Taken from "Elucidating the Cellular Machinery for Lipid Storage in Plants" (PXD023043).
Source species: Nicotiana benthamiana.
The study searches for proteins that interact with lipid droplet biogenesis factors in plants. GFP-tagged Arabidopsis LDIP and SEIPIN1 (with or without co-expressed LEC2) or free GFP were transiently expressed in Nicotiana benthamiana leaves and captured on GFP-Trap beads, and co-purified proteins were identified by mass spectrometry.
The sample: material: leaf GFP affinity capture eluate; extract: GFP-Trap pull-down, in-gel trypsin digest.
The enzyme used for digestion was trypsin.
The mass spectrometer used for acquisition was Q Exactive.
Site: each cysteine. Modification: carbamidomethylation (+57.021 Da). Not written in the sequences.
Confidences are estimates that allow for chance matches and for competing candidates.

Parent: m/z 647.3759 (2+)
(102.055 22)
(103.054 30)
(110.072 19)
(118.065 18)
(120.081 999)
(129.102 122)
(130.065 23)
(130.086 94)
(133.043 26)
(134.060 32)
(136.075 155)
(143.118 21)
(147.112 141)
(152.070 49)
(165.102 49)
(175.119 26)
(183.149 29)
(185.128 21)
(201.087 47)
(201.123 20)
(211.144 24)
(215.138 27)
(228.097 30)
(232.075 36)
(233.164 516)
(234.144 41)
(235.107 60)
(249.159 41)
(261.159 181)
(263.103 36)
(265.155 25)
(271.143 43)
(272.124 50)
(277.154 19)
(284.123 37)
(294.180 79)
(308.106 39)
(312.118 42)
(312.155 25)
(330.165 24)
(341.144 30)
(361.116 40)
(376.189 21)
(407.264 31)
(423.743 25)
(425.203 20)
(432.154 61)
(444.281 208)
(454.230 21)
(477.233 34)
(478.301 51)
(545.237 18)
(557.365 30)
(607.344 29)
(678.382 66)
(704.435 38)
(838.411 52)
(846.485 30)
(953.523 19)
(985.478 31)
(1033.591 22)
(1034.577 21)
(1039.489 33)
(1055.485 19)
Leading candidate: IFDTLFIPLSK
Probability correct: 0.99
Close rivals: n/a
PTMs: none | Molecular formula: C64H100N12O16 | Mass error: -0.6 ppm | Intensity explained: 63% | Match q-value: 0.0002 | Neutral mass: 1292.737 Da
Assigned peaks: 120.081 Imm-F, 233.164 a2, 444.281 y4, 261.159 b2, 147.112 y1, 129.102 y1-H2O, 130.086 y1-NH3, 235.107 internal FD-CO, 234.144 y2, 704.435 y6, 263.103 internal FD, 477.233 b4, 557.365 y5, 183.149 internal IP-CO, 215.138 internal TL, 312.155 internal DTL-H2O, 211.144 internal IP, 330.165 internal DTL, 1033.591 y9, 376.189 b3, 201.123 internal LS